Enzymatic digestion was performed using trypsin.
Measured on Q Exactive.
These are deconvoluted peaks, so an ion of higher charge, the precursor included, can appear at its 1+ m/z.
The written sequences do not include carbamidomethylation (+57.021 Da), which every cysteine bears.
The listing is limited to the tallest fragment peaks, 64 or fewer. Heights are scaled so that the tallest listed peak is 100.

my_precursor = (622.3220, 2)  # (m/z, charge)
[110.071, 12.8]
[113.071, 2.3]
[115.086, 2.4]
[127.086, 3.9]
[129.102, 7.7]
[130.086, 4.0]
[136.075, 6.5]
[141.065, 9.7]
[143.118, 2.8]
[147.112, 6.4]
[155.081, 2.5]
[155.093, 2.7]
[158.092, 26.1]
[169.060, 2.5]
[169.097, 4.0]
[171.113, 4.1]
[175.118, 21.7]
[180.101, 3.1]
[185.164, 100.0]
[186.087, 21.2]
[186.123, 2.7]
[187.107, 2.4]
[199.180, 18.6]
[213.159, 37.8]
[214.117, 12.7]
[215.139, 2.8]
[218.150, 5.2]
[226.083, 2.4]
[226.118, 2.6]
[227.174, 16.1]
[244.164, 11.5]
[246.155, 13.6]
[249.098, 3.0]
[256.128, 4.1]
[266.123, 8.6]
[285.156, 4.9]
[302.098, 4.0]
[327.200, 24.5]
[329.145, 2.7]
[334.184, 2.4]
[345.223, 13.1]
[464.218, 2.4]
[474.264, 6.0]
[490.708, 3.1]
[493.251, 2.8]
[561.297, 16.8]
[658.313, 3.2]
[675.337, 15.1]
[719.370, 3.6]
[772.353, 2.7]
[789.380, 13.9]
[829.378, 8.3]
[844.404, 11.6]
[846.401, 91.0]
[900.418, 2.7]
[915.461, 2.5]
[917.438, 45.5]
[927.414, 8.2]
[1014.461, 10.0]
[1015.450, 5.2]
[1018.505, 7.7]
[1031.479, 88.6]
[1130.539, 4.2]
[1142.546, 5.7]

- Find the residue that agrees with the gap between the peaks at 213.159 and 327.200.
  The difference is 114.041, which corresponds to asparagine (N), residue mass 114.043.

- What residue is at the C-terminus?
  R = arginine.

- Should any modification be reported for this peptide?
  No modification to report.

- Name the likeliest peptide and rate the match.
  IVNAGNNSEVAR (prob. 0.99)

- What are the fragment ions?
    185.164 a2
  846.401 y8
  1031.479 y10
  917.438 y9
  213.159 b2
  158.092 y1-NH3
  327.200 b3
  175.118 y1
  186.087 internal NA
  561.297 y5
  675.337 y6
  789.380 y7
  246.155 y2
  345.223 y3
  214.117 internal VN
  1014.461 y10-NH3
  829.378 y8-NH3
  474.264 y4
  285.156 internal VNA
  1130.539 y11
  171.113 internal VA
  658.313 y6-NH3
  143.118 internal VA-CO
  772.353 y7-NH3
  186.123 internal VN-CO
  900.418 y9-NH3

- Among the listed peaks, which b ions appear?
  b2 and b3.

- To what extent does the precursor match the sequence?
  Taking 622.3231 as the calculated m/z, the error equals -1.8 ppm.

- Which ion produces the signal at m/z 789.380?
  m/z 789.380 is identified as y7, representing the last 7 residues (NNSEVAR), charge 1+.

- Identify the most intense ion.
  That peak, m/z 185.164, is a2: the first 2 residues (IV), charge 1+, minus CO.